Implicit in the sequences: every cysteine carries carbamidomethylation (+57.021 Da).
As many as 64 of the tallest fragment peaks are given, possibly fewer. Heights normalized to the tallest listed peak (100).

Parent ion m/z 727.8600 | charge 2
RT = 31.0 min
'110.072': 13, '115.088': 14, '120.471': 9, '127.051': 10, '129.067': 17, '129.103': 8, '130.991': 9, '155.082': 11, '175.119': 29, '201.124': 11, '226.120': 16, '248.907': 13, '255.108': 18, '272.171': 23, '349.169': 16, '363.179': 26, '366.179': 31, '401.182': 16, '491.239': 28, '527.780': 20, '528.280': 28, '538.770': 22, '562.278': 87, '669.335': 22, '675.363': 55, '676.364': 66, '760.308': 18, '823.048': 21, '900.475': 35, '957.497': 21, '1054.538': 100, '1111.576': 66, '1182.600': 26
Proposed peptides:
1. GSQAGPGPQLAQGMR (fairly confident, 90%)
Mods: none
Calculated mass: 1453.7096 Da
Share of listed intensity explained: 64%
Backbone bonds with an ion: 10 of 14
Organism: Homo sapiens
Neutral mass: 1453.705 Da
Order taken from the database: G1-Q3, P8-Q9, G13-M14
Peak assignments:
* 127.051 = b(2)-H2O+
* 129.067 = internal AG
* 155.082 = internal GP
* 175.119 = y(1)+
* 226.120 = internal PQ
* 255.108 = b(3)-H2O+
* 363.179 = y(3)+
* 401.182 = b(5)+
* 491.239 = y(4)+
* 527.780 = y(10)++
* 562.278 = y(5)+
* 675.363 = y(6)+
* 900.475 = y(8)+
* 957.497 = y(9)+
* 1054.538 = y(10)+
* 1111.576 = y(11)+
* 1182.600 = y(12)+

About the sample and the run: Sample organism: Homo sapiens. Fragmentation by HCD.